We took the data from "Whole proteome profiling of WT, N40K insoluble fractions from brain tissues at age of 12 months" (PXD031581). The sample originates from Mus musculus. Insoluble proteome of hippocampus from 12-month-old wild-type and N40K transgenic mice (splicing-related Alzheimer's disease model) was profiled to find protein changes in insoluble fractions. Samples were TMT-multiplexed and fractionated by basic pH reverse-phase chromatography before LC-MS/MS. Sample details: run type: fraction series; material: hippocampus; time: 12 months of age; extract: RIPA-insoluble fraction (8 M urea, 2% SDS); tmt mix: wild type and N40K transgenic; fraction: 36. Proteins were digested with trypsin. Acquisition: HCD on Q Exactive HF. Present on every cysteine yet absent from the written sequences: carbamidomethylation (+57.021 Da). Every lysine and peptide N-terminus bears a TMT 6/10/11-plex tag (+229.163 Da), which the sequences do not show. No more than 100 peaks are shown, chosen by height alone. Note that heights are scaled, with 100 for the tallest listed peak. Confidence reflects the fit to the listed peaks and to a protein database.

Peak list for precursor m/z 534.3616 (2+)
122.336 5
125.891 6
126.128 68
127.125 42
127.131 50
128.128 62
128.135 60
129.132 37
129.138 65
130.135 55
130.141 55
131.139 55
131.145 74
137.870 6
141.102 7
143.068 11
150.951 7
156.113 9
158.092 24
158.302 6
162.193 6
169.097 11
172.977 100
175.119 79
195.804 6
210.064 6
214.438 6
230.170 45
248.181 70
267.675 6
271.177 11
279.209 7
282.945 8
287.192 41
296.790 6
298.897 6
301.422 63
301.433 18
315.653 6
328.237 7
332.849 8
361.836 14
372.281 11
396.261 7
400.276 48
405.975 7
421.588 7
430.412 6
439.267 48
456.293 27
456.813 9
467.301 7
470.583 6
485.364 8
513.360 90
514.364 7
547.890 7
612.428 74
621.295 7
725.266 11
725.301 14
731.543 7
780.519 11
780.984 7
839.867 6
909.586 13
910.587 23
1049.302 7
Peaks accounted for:
513.360  b(3)+
175.119  y(1)+
131.145  reporter ion
612.428  b(4)+
126.128  reporter ion
129.138  reporter ion
128.128  reporter ion
128.135  reporter ion
130.135  reporter ion
131.139  reporter ion
130.141  reporter ion
127.131  reporter ion
439.267  y(4)-NH3+
400.276  b(2)+
230.170  cleaved tag
127.125  reporter ion
287.192  b(1)+
129.132  reporter ion
456.293  y(4)+
158.092  y(1)-NH3+
271.177  y(2)-NH3+
169.097  PA internal
780.519  b(6)+
372.281  a(2)+
485.364  a(3)+
141.102  PA-CO internal
514.364  b(3)+ isotope
Likeliest peptide: GLLVPALR, 99%
PTMs: only the fixed ones
Chemical formula: C47[13C]4H91N12[15N]O11
Theoretical neutral mass: 1066.7066 Da
Share of listed intensity explained: 68%
Bonds covered: 6 of 7
Organism: Mus musculus
Order not fixed by the main ion series: P5-A6